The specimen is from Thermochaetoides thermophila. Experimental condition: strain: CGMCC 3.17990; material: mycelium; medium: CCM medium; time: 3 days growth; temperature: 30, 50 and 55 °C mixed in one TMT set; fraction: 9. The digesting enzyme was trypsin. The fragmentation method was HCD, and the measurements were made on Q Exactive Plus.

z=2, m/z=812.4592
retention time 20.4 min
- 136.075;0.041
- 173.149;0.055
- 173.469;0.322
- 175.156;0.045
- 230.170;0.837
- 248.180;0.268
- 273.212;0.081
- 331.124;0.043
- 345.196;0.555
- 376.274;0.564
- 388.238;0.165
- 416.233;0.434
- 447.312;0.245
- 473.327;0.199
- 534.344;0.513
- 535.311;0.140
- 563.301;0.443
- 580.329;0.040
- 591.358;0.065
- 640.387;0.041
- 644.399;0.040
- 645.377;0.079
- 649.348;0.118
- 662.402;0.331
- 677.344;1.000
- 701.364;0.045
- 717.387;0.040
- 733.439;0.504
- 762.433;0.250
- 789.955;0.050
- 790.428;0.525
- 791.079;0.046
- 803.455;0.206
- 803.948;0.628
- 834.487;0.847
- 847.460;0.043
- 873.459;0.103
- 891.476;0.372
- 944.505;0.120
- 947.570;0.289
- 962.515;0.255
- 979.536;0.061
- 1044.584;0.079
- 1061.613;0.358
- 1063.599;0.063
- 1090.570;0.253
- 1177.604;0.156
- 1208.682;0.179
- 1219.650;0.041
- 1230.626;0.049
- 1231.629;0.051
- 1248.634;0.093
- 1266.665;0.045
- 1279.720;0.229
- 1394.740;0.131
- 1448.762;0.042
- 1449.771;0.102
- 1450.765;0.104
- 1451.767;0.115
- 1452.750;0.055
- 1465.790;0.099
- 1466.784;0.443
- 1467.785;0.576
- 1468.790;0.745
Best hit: (+229.16)-DAFNITAQSAK(+229.16)
Posterior probability: 0.99
Formula: C66[13C]8H120N16[15N]2O22 | Calculated monoisotopic mass: 1622.9034 Da | Mass error: +0.3 ppm | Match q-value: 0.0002 | Protein: Putative oxysterol-binding protein (CTHT_0014900, G0S1U9) | Observed mass: 1622.904 Da
Fragment matches: 230.170 (cleaved tag), 345.196 (b1), 376.274 (y1), 388.238 (a2), 416.233 (b2), 447.312 (y2), 534.344 (y3), 535.311 (a3), 563.301 (b3), 645.377 (y4-17), 649.348 (a4), 662.402 (y4), 677.344 (b4), 733.439 (y5), 762.433 (a5), 790.428 (b5), 803.455 (p-18^2), 803.948 (p-17^2), 834.487 (y6), 873.459 (b6-18), 891.476 (b6), 944.505 (b7-18), 947.570 (y7), 962.515 (b7), 1044.584 (y8-17), 1061.613 (y8), 1090.570 (b8), 1177.604 (b9), 1208.682 (y9), 1230.626 (b10-18), 1231.629 (b10-18 isotope), 1248.634 (b10), 1279.720 (y10)